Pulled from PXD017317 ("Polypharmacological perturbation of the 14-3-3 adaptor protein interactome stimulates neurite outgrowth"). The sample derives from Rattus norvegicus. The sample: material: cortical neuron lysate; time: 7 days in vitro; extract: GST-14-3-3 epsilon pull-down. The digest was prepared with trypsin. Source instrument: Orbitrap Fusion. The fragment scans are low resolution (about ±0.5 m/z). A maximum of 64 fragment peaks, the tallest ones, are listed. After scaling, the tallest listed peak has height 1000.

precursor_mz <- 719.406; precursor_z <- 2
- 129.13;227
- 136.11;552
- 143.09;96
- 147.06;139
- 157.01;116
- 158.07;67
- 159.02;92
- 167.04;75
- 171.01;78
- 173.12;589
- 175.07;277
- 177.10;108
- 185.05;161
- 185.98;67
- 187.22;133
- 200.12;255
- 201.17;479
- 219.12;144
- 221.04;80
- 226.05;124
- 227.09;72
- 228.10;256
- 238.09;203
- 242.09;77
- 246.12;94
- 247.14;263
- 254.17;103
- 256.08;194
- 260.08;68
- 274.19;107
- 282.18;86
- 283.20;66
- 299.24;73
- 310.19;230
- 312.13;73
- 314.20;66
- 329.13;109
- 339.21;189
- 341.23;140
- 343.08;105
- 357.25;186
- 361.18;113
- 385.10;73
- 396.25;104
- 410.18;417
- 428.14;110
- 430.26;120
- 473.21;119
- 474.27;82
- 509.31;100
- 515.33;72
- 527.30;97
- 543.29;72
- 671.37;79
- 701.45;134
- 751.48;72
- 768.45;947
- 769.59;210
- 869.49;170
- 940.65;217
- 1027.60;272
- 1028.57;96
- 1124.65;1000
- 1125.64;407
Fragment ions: 1124.65 y11, 768.45 y7, 173.12 a2, 201.17 b2, 1125.64 y11 13C, 175.07 y1, 1027.60 y10, 228.10 y2-H2O, 940.65 y9, 769.59 y7 13C, 869.49 y8, 430.26 y4, 1028.57 y10 13C, 246.12 y2, 671.37 y6, 751.48 y7-NH3, 543.29 y5, 314.20 b3
Top hit: SLIPSATPQLSPAR
Confidence: 0.99
Modified residues: none
Molecular formula: C63H108N18O20
Intensity explained: 46%
Bonds covered: 11 of 13
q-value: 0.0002
Protein: Proline rich 36 (Prr36, D3ZUH5)
Taxon: Rattus norvegicus
Precursor neutral mass: 1436.797 Da